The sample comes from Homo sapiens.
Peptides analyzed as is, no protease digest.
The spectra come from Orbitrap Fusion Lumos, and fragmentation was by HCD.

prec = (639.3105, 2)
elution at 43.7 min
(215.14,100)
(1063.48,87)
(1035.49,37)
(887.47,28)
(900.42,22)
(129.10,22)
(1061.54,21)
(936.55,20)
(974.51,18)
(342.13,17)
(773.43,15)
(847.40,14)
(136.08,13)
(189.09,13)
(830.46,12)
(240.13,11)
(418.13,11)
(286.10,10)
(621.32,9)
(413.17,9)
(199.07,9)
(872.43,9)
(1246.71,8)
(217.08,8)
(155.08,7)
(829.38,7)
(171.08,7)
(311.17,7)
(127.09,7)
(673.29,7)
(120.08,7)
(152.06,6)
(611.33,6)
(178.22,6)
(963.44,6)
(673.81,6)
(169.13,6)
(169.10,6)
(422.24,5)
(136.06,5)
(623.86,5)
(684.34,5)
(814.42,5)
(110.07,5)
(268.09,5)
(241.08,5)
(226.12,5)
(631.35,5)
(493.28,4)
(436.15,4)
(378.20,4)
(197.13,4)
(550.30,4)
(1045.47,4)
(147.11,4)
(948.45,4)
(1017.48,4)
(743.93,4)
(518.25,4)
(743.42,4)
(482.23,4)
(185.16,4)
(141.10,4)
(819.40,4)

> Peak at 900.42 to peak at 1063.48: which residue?
A gap of 163.06 fits tyrosine (Y), residue mass 163.06.

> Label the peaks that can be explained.
215.14 (y2); 378.20 (y3); 773.43 (y7); 830.46 (y8); 887.47 (y9); 974.51 (y10); 1061.54 (y11); 217.08 (b2); 829.38 (b9); 900.42 (b10); 1063.48 (b11); 197.13 (y2-H2O); 199.07 (b2-H2O); 286.10 (b3-H2O); 1045.47 (b11-H2O); 189.09 (a2); 872.43 (a10); 1035.49 (a11); 127.09 (GP-CO internal); 141.10 (PA-CO internal); 155.08 (GP internal); 169.10 (PA internal); 226.12 (GPA internal); 136.08 (immonium Y)

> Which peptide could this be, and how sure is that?
DTSSGGPARAYPV (near certain)

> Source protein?
Protein transport protein Sec61 subunit alpha isoform 1 (SEC61A1, P61619), residues 326 to 338.

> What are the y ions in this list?
y2, y3, y7, y8, y9, y10 and y11.

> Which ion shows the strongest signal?
The identity of the m/z 215.14 peak is y2: the last 2 residues (PV), charge 1+.

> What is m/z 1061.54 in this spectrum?
m/z 1061.54 is assigned as y11, that is, the last 11 residues (SSGGPARAYPV), charge 1+.